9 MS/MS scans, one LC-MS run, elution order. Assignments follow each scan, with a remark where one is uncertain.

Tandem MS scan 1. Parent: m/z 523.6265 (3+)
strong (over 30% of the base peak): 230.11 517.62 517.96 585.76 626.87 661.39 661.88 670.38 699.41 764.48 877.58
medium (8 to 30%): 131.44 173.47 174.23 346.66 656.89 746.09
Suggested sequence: LRPAVGGIIHTHSPN - fair
Peak annotations: prec-NH3^3 at 517.96, y2 at 230.11, b13-NH3^2 at 661.88, prec-H2O^3 at 517.62, b8 at 764.48, b12^2 at 626.87, b13^2 at 670.38, b9 at 877.58, b13-H2O^2 at 661.39, y6^2 at 346.66

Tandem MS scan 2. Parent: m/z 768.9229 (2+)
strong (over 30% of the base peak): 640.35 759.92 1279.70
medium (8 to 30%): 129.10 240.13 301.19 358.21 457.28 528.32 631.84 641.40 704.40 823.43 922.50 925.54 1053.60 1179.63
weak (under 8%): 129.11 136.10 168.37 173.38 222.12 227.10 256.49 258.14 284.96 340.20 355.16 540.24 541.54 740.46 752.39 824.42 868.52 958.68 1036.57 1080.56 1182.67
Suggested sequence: EKPQ(deam)QGQVLAVGPGK - good
Intensity explained: 86% | Order not fixed by the main ion series: P3-Q4, P13-K15
Peak annotations: y13^2 at 640.35, y13 at 1279.70, prec-H2O^2 at 759.92, y4 at 358.21, b2-H2O at 240.13, y11 at 1053.60, y10 at 925.54, y1-H2O at 129.10, y7 at 641.40, y13-NH3^2 at 631.84, y3 at 301.19, b11 at 1179.63, y14^2 at 704.40, y6 at 528.32, y5 at 457.28, y8 at 740.46, y11-NH3 at 1036.57, internal PQ(deam)Q at 355.16, b10 at 1080.56, y9 at 868.52, internal PQ(deam)QGQ at 540.24, internal PQ(deam) at 227.10, b2 at 258.14, y4-H2O at 340.20

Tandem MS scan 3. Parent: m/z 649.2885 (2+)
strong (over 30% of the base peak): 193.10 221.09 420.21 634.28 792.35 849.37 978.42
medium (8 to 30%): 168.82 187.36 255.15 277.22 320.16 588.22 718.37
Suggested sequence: GYVEGASYTDVH - firm
Intensity explained: 70% | Order not fixed by the main ion series: G1-Y2, A6-S7, Y8-D10, V11-H12
Peak annotations: y8 at 849.37, y9 at 978.42, b2 at 221.09, y5 at 634.28, a2 at 193.10, y7 at 792.35, y2 at 255.15, b3 at 320.16

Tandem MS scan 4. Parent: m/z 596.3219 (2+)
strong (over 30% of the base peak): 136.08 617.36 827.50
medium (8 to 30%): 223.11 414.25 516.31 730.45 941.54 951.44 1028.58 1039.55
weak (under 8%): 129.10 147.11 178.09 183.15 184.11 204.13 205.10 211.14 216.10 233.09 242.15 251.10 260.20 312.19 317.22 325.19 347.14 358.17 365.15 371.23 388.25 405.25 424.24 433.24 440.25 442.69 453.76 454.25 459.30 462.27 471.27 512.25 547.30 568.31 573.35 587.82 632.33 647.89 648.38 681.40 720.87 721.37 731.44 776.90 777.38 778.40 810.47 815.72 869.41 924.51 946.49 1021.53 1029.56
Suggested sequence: YSNPITGAQLK - firm
Intensity explained: 75% | Order not fixed by the main ion series: none
Peak annotations: y8 at 827.50, imm Y at 136.08, y6 at 617.36, y8^2 at 414.25, y5 at 516.31, y7 at 730.45, y9 at 941.54, y10 at 1028.58, a2 at 223.11, b2 at 251.10, b3-H2O at 347.14, internal PITGAQ at 568.31, internal PI-CO at 183.15, b2-H2O at 233.09, b3 at 365.15, y1 at 147.11, y4 at 459.30, internal PI at 211.14, y1-H2O at 129.10, y3 at 388.25, y9-NH3 at 924.51, y9-H2O^2 at 462.27, internal NPI at 325.19, internal QL at 242.15, y2 at 260.20, internal TGAQ at 358.17, y8-H2O^2 at 405.25, internal PIT at 312.19, y8-NH3 at 810.47, y3-NH3 at 371.23, prec-NH3^2 at 587.82

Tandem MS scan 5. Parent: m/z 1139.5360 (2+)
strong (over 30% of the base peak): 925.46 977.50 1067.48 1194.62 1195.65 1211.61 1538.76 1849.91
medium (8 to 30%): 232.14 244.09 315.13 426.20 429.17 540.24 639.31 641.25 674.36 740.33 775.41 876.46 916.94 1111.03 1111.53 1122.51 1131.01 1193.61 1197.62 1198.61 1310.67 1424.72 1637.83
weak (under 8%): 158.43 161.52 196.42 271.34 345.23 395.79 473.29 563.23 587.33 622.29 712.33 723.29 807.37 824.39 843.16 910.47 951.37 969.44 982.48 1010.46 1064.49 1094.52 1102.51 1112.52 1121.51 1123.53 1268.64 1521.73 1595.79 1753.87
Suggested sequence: (cam)-ADANPDVNNVAYTTTSNQLGR - tentative
Peak annotations: y11 at 1211.61, y9 at 977.50, y14 at 1538.76, y17^2 at 925.46, y17 at 1849.91, b10 at 1067.48, b4 at 429.17, y8 at 876.46, y13 at 1424.72, y12 at 1310.67, b7 at 740.33, y7 at 775.41, b2 at 244.09, internal PDVNNV at 639.31, y6 at 674.36, b6 at 641.25, y15 at 1637.83, y17-NH3^2 at 916.94, y2 at 232.14, b3 at 315.13, internal NPDV at 426.20, internal PDVNN at 540.24, y5 at 587.33, y18^2 at 982.48, y14-NH3 at 1521.73, y4 at 473.29, a7 at 712.33, y3 at 345.23, b7-NH3 at 723.29

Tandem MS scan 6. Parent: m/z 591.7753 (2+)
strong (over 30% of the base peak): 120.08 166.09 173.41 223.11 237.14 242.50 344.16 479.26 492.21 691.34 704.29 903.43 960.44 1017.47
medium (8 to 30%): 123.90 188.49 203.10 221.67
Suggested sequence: VHLEPDPDGGF - firm
Intensity explained: 76% | Order not fixed by the main ion series: V1-H2, L3-E4, P5-D6, P7-D8
Peak annotations: b6 at 691.34, y1 at 166.09, b4 at 479.26, b10 at 1017.47, b9 at 960.44, imm F at 120.08, b8 at 903.43, y2 at 223.11, y7 at 704.29, b2 at 237.14, y5 at 492.21

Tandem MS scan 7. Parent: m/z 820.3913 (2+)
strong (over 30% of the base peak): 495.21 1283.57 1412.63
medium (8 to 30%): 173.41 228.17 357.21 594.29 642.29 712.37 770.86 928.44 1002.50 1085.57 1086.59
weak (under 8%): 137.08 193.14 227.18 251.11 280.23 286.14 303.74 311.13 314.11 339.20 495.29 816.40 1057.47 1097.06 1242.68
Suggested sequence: VKEPQ(deam)ESEWGFFR - good
Intensity explained: 45% | Order not fixed by the main ion series: P4-Q5, E6-E8, W9-R13
Peak annotations: y10 at 1283.57, y11 at 1412.63, b3 at 357.21, y10^2 at 642.29, b2 at 228.17, b8 at 928.44, y5 at 712.37, y12^2 at 770.86, y8 at 1057.47, b3-H2O at 339.20

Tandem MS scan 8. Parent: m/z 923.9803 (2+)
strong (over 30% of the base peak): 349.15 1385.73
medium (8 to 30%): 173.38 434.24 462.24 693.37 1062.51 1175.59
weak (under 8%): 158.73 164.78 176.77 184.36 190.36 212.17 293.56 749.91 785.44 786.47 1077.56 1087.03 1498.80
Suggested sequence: YGQIPLLSQ(deam)QIEEATR - tentative; or YGQIPLLSQQ(deam)IEEATR - tentative
Positional isomers that this scan does not fully resolve.
Peak annotations under the best match: y12 at 1385.73, b3 at 349.15, y12^2 at 693.37, y9 at 1062.51, b4 at 462.24, a4 at 434.24, y10 at 1175.59, y13^2 at 749.91, y13 at 1498.80

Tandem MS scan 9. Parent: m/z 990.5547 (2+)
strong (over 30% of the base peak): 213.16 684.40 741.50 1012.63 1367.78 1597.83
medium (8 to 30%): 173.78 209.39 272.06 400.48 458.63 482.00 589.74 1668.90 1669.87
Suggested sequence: VIVADDPEETVAAVLGILR - good
Intensity explained: 55% | Order not fixed by the main ion series: V1-I2, P7-A12, A13-R19
Peak annotations: y13 at 1367.78, y15 at 1597.83, b2 at 213.16, y13^2 at 684.40, y7 at 741.50, y16 at 1668.90

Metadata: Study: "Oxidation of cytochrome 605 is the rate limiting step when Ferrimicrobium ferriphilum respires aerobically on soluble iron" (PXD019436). Material from Ferrimicrobium acidiphilum DSM 19497 was analysed. Experimental condition: strain: DSM 19497; material: cells. Protease used: trypsin. Fragmentation: HCD; instrument: Orbitrap Fusion.